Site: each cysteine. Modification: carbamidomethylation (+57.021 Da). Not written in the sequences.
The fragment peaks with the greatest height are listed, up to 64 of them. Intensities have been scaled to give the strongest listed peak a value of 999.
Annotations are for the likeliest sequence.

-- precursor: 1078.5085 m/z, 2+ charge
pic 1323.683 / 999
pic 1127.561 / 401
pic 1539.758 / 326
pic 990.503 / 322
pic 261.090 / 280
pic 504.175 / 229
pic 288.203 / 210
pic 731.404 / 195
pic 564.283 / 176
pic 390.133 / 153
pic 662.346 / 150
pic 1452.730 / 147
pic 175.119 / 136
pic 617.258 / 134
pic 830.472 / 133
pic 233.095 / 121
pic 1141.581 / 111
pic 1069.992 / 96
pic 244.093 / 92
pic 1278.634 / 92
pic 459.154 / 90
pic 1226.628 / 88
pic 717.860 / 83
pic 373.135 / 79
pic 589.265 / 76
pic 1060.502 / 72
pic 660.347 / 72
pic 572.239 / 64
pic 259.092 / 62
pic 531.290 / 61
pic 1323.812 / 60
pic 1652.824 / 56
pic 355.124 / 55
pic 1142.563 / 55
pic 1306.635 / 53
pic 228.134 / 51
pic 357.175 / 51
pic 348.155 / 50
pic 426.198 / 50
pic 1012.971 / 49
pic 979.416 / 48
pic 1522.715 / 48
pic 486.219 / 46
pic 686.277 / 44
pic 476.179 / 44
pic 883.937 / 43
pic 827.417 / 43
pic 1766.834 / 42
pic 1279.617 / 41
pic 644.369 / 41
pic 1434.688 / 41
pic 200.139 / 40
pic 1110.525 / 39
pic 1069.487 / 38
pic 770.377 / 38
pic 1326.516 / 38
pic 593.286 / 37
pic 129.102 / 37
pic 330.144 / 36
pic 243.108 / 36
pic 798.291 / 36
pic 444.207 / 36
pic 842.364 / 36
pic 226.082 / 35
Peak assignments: 175.119 is y(1), 200.139 is internal NL-CO, 226.082 is internal EN-H2O, 228.134 is internal NL, 233.095 is a(2), 244.093 is internal EN, 259.092 is internal EE, 261.090 is b(2), 288.203 is y(2), 355.124 is internal EEN-H2O, 357.175 is internal ENL, 373.135 is internal EEN, 390.133 is b(3), 444.207 is internal ENLS, 476.179 is a(4), 486.219 is internal EENL, 504.175 is b(4), 531.290 is y(4), 564.283 is y(9)++, 589.265 is a(5), 593.286 is internal PVHCV, 617.258 is b(5), 644.369 is y(5), 662.346 is y(11)++, 686.277 is b(6)-H2O, 717.860 is y(12)-H2O++, 731.404 is y(6), 770.377 is y(13)++, 830.472 is y(7), 883.937 is y(15)++, 990.503 is y(8), 1069.992 is precursor-NH3++, 1110.525 is y(9)-NH3, 1127.561 is y(9), 1226.628 is y(10), 1323.683 is y(11), 1452.730 is y(12), 1522.715 is y(13)-NH3, 1539.758 is y(13), 1652.824 is y(14)
Peptide candidates:
* MEENLSEPVHCVSLNEIR, 0.99
Molecular formula: C89H146N26O32S2; Matched intensity: 81%; Backbone bonds with an ion: 15 of 17; Protein: Spectrin alpha chain, erythrocytic 1 (SPTA1, P02549); Position in protein: 2062-2079; Order taken from the database: M1-E2, N15-E16

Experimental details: Origin (species): Homo sapiens. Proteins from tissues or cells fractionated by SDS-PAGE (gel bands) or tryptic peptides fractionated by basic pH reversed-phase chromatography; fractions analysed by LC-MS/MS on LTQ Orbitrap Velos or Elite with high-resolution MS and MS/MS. Experimental condition: clinical group: histologically normal; time: adult; material: spinal cord; extract: basic reversed-phase peptide fractionation; method: basic reversed-phase fractionation, LTQ Orbitrap Elite; fraction: 02. enzyme=trypsin. Peptide fragmentation: HCD.